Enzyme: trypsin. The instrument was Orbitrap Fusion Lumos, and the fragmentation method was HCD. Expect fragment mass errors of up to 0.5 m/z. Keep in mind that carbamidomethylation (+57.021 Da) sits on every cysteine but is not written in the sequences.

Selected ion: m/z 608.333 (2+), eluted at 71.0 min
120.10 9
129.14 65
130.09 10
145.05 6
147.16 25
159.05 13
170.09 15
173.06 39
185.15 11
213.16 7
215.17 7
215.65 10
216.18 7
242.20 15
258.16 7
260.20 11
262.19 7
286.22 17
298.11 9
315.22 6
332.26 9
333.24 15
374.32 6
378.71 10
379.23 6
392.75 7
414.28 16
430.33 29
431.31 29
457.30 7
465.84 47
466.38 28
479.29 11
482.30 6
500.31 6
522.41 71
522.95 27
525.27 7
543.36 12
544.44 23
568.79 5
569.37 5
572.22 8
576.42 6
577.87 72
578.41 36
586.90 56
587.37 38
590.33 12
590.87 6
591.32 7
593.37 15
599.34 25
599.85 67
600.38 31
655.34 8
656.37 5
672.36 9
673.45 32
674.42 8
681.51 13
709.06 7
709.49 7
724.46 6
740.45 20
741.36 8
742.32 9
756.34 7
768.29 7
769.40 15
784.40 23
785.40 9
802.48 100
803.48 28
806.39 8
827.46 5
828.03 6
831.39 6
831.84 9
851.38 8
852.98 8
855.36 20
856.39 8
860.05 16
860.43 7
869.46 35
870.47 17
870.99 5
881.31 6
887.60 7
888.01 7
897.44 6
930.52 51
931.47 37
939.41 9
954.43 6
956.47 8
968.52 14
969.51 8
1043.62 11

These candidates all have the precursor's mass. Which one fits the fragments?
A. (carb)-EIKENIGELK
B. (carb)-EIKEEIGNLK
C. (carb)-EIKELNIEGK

(carb)-EIKEEIGNLK, option B. The number of matched b and y ions is 14 for A, 19 for B and 13 for C.

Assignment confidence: fairly confident, 90%
Matched peaks:
ion	m/z
y1-18	129.14
a1	145.05
y1	147.16
b1	173.06
y2-18	242.20
a2	258.16
y2	260.20
b2	286.22
y3	374.32
b3	414.28
y4	431.31
y8^2	465.84
y9^2	522.41
b4-18	525.27
b4	543.36
y5	544.44
parent-18^2	599.34
b5-17	655.34
b5	672.36
y6	673.45
y6 iso1	674.42
y7	802.48
y7 iso1	803.48
y8	930.52
y8 iso1	931.47
b8-17	939.41
b8	956.47
y9	1043.62